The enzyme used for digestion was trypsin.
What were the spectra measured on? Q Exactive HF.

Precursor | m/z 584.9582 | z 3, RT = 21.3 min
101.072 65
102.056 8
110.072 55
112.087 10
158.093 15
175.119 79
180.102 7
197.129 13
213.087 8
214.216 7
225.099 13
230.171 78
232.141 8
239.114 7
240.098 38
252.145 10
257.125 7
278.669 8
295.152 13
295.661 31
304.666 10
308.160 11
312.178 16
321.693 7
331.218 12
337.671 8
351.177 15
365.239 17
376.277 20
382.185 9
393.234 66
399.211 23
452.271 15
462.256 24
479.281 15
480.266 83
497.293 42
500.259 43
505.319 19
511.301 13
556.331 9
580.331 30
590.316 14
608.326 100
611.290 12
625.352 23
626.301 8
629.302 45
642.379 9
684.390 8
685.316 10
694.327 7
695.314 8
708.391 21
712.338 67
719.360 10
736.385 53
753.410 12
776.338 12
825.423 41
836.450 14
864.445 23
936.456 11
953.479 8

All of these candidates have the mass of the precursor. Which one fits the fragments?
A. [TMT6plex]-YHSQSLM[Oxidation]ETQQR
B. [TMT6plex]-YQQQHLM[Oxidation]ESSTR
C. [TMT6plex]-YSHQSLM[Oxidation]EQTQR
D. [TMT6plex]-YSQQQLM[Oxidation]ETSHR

D, i.e. [TMT6plex]-YSQQQLM[Oxidation]ETSHR. Matched fragment ions of the b and y series: 3 for A, 2 for B, 4 for C and 11 for D.

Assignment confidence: 99%
Peak assignments:
mz,ion
175.12,y1 +R
312.18,y2 +H
399.21,y3 +S
500.26,y4 +T
629.30,y5 +E
776.34,y6 +M[Oxidation]
393.23,b1 +[TMT6plex]-Y
480.27,b2 +S
608.33,b3 +Q
736.39,b4 +Q
864.45,b5 +Q
158.09,y1-NH3
295.15,y2-NH3
382.19,y3-NH3
611.29,y5-H2O
712.34,y6-CH4SO
825.42,y7-CH4SO
953.48,y8-CH4SO
462.26,b2-H2O
590.32,b3-H2O
719.36,b4-NH3
365.24,a1
452.27,a2
580.33,a3
708.39,a4
836.45,a5
225.10,int SH
257.13,int QQ
101.07,immonium Q
102.06,immonium E
110.07,immonium H
112.09,immonium R-NH3
230.17,intact tag